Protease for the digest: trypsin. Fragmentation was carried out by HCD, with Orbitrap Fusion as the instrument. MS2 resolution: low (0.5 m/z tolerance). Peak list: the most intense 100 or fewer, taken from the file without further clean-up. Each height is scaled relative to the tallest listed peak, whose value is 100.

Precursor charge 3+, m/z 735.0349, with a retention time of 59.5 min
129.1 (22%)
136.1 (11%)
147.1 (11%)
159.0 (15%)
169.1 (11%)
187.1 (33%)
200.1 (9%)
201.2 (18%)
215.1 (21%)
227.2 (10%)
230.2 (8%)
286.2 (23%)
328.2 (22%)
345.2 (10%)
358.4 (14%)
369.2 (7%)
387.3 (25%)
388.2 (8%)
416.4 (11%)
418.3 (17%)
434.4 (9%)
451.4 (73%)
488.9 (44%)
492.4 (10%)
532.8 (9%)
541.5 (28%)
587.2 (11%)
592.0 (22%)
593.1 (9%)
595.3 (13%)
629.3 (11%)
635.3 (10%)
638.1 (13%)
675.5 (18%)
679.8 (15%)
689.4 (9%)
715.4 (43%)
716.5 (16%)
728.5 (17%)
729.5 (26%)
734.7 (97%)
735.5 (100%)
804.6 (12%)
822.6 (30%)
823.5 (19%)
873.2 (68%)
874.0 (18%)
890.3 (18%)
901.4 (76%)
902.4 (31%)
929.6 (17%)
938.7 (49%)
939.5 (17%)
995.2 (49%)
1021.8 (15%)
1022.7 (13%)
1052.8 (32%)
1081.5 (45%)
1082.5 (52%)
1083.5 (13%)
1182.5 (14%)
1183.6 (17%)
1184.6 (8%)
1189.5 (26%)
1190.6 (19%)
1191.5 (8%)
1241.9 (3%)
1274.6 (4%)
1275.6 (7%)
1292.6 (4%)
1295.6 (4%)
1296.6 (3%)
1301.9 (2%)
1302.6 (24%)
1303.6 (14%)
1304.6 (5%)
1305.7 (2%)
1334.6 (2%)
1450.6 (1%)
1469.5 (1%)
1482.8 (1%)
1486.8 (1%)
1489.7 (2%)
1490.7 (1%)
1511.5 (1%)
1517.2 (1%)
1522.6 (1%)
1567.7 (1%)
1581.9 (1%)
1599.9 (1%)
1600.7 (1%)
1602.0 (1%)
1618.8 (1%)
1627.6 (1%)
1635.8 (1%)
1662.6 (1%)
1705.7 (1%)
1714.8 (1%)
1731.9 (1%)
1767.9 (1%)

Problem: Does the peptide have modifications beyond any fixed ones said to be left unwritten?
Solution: No.

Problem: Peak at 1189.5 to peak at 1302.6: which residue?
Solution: gap=113.1; residue=leucine or isoleucine (L/I); residue mass=113.1

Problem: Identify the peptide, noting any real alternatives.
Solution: VDLMTSERAEGIPELQASEK
Match confidence: near certain, 99%
Also possible: none found

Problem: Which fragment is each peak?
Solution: 129.1 = y1-H2O; 147.1 = y1; 187.1 = a2; 215.1 = b2; 230.2 = b4++; 328.2 = b3; 345.2 = y3-H2O; 434.4 = y4; 451.4 = y8++; 592.0 = y11-H2O++; 595.3 = b11++; 629.3 = b6-H2O; 675.5 = y6; 822.6 = y15++; 873.2 = y16++; 901.4 = y8; 902.4 = y8 isotope; 929.6 = y17-H2O++; 938.7 = y17++; 995.2 = y18++; 1052.8 = y19++; 1183.6 = y11-NH3; 1184.6 = y11-NH3 isotope; 1189.5 = b11; 1190.6 = b11 isotope; 1274.6 = a12; 1302.6 = b12; 1303.6 = b12 isotope

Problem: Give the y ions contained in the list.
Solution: y1, y4, y6, y8, y15, y16, y17, y18 and y19.

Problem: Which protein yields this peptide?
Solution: G protein-regulated inducer of neurite outgrowth 1 (Gprin1, Q3UNH4), residues 523 to 542.

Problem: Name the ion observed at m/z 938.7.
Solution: Assignment for m/z 938.7: y17++, i.e. the last 17 residues (MTSERAEGIPELQASEK), charge 2+.

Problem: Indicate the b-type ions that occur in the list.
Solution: b2, b3, b4, b11 and b12.